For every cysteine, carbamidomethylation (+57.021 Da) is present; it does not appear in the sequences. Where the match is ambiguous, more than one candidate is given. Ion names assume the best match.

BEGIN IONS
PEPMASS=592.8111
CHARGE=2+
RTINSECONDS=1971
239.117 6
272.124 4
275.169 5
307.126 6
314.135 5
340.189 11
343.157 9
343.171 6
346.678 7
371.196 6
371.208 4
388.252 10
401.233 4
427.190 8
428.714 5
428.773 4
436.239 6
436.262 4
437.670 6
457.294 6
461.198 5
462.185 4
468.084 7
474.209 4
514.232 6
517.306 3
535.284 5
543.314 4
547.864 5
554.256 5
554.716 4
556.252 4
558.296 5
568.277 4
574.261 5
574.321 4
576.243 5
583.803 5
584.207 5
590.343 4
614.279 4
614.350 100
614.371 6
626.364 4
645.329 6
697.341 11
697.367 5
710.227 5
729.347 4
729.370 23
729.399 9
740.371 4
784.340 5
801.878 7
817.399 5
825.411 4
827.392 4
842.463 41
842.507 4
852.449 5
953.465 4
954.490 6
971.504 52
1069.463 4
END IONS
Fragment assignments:
275.169 → y2
343.157 → b3
388.252 → y3
517.306 → y4
554.256 → b5-NH3
583.803 → precursor-H2O^2
614.350 → y5
729.370 → y6
842.463 → y7
954.490 → y8-NH3
971.504 → y8
Assignment: NVEIDPEIQK [98%]
Mods: none | Precursor mass error: -0.7 ppm | Bonds covered: 7 of 9 | Protein's organism: Homo sapiens | Observed mass: 1183.608 Da

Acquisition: The sample was prepared from Arabidopsis thaliana. For digestion, chymotrypsin was used.